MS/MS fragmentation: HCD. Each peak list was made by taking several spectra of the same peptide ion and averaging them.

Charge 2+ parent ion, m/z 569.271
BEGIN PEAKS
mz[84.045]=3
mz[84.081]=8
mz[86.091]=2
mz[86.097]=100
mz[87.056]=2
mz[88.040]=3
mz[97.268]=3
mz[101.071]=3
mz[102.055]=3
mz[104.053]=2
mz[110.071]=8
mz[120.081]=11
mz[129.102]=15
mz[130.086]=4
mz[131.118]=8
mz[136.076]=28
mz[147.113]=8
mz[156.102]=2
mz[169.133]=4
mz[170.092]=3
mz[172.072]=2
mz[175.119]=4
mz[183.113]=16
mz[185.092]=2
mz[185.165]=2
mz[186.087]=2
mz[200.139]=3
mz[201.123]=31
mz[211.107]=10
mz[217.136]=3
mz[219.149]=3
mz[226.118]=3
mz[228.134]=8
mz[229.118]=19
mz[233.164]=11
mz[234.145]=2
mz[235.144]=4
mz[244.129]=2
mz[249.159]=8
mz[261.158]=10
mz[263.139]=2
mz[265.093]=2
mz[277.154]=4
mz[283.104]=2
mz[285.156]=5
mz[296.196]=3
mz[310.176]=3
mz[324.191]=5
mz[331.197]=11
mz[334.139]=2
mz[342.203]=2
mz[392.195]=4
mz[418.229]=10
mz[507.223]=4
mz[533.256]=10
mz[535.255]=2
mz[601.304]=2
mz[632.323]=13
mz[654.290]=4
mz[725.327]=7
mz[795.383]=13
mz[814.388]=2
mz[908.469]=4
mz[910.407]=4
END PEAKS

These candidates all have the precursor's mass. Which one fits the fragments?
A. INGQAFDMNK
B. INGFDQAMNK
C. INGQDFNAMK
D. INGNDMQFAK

Which one? A, INGQAFDMNK.

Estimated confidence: 0.99
Fragment annotation: {"84.045": "imm. Q-NH3", "84.081": "imm. K-NH3", "86.097": "imm. L/I", "87.056": "imm. N", "88.040": "imm. D", "101.071": "imm. Q", "104.053": "imm. M", "120.081": "imm. F", "129.102": "y1-H2O+", "130.086": "y1-NH3+", "147.113": "y1+", "200.139": "a2+", "211.107": "b2-NH3+", "228.134": "b2+", "244.129": "y2-NH3+", "261.158": "y2+", "285.156": "b3+", "334.139": "internal AFD", "392.195": "y3+", "507.223": "y4+", "654.290": "y5+", "725.327": "y6+", "910.407": "y8+"}